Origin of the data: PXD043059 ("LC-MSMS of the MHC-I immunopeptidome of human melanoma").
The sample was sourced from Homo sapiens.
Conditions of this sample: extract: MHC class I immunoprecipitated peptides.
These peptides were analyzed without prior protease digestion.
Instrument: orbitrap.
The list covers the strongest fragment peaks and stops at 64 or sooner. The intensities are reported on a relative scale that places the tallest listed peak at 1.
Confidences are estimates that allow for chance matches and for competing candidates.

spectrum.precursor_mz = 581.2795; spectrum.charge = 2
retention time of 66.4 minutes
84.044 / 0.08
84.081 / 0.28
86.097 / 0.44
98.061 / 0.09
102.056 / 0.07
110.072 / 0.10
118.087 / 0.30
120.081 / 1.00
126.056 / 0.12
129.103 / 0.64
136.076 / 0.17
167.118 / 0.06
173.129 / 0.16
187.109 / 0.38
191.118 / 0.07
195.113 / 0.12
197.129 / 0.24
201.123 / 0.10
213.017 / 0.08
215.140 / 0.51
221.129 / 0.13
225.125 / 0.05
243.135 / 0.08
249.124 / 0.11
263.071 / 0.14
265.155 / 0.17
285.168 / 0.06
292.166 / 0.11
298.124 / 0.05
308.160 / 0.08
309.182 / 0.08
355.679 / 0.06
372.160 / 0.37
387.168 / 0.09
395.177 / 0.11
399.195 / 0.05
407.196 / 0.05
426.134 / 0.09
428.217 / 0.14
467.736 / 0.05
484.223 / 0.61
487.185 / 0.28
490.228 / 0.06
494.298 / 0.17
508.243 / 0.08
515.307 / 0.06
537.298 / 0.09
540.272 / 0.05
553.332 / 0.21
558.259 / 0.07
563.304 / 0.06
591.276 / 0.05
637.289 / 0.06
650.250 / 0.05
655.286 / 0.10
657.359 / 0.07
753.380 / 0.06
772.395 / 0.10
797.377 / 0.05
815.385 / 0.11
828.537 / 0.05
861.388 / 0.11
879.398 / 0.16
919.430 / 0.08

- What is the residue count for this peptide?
  The peptide has 9 residues.

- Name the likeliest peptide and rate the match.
  - ELM[Oxidation]DYKTFV, very strong, 99%

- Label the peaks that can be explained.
  imm. E-H2O (84.044) | imm. K-NH3 (84.081) | imm. L/I (86.097) | a1 (102.056) | y1 (118.087) | imm. F (120.081) | imm. Y (136.076) | a2 (215.140) | internal TF-CO (221.129) | b2-H2O (225.125) | b2 (243.135) | internal TF (249.124) | internal M[Oxidation]D (263.071) | y2 (265.155) | internal YK (292.166) | b3-H2O (372.160) | internal DYK (407.196) | internal M[Oxidation]DY (426.134) | b4-H2O (487.185) | y4 (494.298) | y8-NH3++ (508.243) | b5-H2O (650.250) | y5 (657.359) | y6 (772.395) | b7-H2O (879.398) | y7 (919.430)

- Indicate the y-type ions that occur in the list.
  y1, y2, y4, y5, y6 and y7.

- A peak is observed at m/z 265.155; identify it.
  Assignment for m/z 265.155: y2, i.e. the last 2 residues (FV), charge 1+.